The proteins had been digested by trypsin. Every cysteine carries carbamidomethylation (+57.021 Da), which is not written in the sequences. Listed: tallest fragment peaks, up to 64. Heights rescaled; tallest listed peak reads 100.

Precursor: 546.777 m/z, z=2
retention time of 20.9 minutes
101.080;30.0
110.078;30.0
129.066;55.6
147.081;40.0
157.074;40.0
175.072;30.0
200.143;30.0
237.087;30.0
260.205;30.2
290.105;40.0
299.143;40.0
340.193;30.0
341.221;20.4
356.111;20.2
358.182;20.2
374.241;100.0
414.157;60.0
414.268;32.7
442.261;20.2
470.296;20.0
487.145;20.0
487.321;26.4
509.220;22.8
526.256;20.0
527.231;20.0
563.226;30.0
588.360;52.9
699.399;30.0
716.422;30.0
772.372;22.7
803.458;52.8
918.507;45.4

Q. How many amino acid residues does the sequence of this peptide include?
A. 10 amino acid residues.

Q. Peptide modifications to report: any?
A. Nope.

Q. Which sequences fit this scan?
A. SSDSQTINLK, probability 99%

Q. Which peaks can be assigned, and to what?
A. 175.072 = b2+ | 374.241 = y3+ | 442.261 = internal TINL | 470.296 = y4-NH3+ | 487.321 = y4+ | 588.360 = y5+ | 699.399 = y6-NH3+ | 716.422 = y6+ | 803.458 = y7+ | 918.507 = y8+

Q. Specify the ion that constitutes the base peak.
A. m/z 374.241 represents y3+, namely the last 3 residues (NLK), charge 1+.